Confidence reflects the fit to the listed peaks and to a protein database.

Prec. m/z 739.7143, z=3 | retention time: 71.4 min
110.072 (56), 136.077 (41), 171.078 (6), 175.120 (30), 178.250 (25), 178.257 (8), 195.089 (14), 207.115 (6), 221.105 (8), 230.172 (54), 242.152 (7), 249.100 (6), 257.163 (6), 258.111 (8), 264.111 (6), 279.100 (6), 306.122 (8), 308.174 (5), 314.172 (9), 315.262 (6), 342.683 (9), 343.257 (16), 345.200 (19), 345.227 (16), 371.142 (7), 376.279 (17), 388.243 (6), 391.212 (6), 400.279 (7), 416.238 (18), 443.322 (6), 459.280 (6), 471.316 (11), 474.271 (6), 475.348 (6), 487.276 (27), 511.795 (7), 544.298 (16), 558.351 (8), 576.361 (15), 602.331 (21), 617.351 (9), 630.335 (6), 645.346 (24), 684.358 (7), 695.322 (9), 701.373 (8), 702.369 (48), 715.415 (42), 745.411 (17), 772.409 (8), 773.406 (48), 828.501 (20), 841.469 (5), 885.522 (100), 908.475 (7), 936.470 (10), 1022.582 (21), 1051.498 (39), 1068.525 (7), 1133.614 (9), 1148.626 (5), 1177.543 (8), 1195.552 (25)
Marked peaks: no assignments
Best match: no peptide assigned
Measured neutral mass: 2216.121 Da

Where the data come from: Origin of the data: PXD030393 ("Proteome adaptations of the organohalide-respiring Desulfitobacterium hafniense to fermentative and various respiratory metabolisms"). The sample was prepared from Desulfitobacterium hafniense DCB-2. Experimental condition: strain: DCB-2; material: cells; extract: OFF-Gel peptide fraction; fraction: 02. Proteolysis: trypsin. Acquisition details: instrument Orbitrap Fusion Lumos, fragmentation HCD.